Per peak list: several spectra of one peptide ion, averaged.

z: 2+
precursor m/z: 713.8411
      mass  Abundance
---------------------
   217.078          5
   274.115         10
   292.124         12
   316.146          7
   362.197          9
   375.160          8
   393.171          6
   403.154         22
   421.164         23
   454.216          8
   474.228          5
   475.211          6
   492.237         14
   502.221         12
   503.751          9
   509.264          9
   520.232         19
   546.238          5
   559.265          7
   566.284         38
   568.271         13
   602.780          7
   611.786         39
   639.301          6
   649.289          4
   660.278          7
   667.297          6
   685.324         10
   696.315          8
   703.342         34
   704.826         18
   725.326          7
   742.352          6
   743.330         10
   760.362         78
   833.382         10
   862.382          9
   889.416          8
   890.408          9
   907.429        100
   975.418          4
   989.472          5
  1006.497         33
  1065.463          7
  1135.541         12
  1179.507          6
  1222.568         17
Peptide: GFSEVFGHGFNTK
Est. probability: 99%
Not ruled out: -
Calculated mass: 1425.6677 Da
Interpreted peaks: y3 +NTK = 362.197 | y4 +F = 509.264 | y5 +G = 566.284 | y6 +H = 703.342 | y7 +G = 760.362 | y8 +F = 907.429 | y8(2+) = 454.216 | y9 +V = 1006.497 | y9(2+) = 503.751 | y10 +E = 1135.541 | y10(2+) = 568.271 | y11 +S = 1222.568 | y11(2+) = 611.786 | y12(2+) +F = 685.324 | b3 +GFS = 292.124 | b4 +E = 421.164 | b5 +V = 520.232 | b6 +F = 667.297 | b10 = 1065.463 | b11 +N = 1179.507 | y4-NH3 = 492.237 | y7-H2O = 742.352 | y7-NH3 = 743.330 | y8-H2O = 889.416 | y8-NH3 = 890.408 | y9-NH3 = 989.472 | y10-H2O(2+) = 559.265 | y11-H2O(2+) = 602.780 | b3-H2O = 274.115 | b4-H2O = 403.154 | b5-H2O = 502.221 | b6-H2O = 649.289 | a4 = 393.171 | a6 = 639.301 | precursor-H2O(2+) = 704.826 | int. SE = 217.078 | int. SEV = 316.146

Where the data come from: Taxon: Zea mays. Spectra were acquired by CID fragmentation.